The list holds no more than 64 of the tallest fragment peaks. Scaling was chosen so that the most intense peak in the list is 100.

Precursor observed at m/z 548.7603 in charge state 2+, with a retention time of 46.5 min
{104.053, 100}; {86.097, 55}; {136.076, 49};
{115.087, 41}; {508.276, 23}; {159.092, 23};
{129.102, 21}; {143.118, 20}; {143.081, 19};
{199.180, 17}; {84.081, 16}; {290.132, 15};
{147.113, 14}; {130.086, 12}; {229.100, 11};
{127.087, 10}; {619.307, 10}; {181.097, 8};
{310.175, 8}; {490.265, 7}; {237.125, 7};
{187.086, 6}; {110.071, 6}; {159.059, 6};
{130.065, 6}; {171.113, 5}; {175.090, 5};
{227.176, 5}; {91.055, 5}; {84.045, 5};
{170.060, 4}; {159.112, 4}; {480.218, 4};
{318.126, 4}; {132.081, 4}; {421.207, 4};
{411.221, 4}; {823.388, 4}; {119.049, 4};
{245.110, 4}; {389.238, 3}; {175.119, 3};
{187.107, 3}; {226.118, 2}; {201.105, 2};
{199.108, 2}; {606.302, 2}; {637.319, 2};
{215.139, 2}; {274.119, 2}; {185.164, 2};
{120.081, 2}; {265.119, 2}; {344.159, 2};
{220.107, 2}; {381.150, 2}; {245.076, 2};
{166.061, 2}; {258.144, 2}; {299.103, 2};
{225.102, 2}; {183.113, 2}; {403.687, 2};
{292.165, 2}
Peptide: AAMWEPTYK, probability 99%
Modified residues: none
Elemental formula: C51H73N11O14S
Monoisotopic mass: 1095.5059 Da
Matched intensity: 64%
Bonds covered: 7 of 8
Source protein: malate dehydrogenase (oxaloacetate-decarboxylating) (BG04_4361, A0A0B6AWL7)
Measured neutral mass: 1095.506 Da
Stretches of unproven order: none
Assigned peaks:
84.045,imm E-H2O
84.081,imm K-NH3
104.053,imm M
115.087,a2
129.102,y1-H2O
130.086,y1-NH3
136.076,imm Y
143.081,b2
147.113,y1
159.092,imm W
171.113,int. PT-CO
181.097,int. PT-H2O
199.108,int. PT
237.125,int. TY-CO
265.119,int. TY
274.119,b3
290.132,int. MW-CO
292.165,y2-H2O
310.175,y2
318.126,int. MW
403.687,y6-NH3++
411.221,y3
490.265,y4-H2O
508.276,y4
619.307,y5-H2O
637.319,y5
823.388,y6

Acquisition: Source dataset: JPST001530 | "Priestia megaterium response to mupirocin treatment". The sample comes from Priestia megaterium NBRC 15308 = ATCC 14581. The peptides result from digestion with trypsin. Run on Q Exactive.